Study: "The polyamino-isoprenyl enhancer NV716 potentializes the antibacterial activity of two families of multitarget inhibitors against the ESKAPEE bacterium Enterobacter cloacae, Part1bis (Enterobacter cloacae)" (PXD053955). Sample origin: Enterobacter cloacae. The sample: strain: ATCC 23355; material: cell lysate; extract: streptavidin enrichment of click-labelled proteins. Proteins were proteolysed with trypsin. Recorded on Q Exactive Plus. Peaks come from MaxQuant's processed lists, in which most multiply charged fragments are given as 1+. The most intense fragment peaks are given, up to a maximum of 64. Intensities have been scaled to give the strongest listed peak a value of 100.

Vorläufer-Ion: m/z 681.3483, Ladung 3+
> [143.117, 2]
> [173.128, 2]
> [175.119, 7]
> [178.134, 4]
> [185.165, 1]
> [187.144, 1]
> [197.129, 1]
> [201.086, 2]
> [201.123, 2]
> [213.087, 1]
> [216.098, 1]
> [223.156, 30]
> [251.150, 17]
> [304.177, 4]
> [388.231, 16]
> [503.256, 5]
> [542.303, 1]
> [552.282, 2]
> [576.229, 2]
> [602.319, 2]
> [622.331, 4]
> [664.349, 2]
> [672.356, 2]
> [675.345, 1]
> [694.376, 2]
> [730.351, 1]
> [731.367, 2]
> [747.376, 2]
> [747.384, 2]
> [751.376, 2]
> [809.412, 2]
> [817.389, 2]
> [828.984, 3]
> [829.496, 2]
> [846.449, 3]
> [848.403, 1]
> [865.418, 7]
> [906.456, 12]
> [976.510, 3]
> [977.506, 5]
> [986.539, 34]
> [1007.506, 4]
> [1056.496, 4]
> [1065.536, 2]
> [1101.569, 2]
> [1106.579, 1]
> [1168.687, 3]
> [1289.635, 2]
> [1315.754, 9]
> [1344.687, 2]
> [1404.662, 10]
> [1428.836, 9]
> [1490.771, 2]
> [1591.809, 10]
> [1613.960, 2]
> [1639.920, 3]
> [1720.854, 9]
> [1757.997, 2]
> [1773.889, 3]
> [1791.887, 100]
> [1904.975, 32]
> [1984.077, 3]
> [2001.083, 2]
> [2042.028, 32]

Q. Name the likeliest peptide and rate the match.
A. HIAETFLEDVREVN[+0.9840]NVR
Confidence: firm, 98%
Alternatives: none found

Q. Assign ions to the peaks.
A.
m/z 1791.887: y15
m/z 986.539: y8
m/z 2042.028: prec
m/z 1904.975: y16
m/z 223.156: a2
m/z 251.150: b2
m/z 388.231: y3
m/z 1591.809: y13
m/z 1720.854: y14
m/z 175.119: y1
m/z 503.256: y4
m/z 1056.496: b9
m/z 304.177: b3-H2O
m/z 1773.889: y15-H2O
m/z 1490.771: y12
m/z 731.367: y6
m/z 672.356: y11²⁺
m/z 552.282: b5
m/z 602.319: y5
m/z 201.086: int AE
m/z 1101.569: y9
m/z 675.345: prec-H2O³⁺

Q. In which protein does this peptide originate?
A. Purine nucleoside phosphorylase DeoD-type (deoD, A0A144DXX3), residues 28 to 44; it is shared, with other genes numbering 1.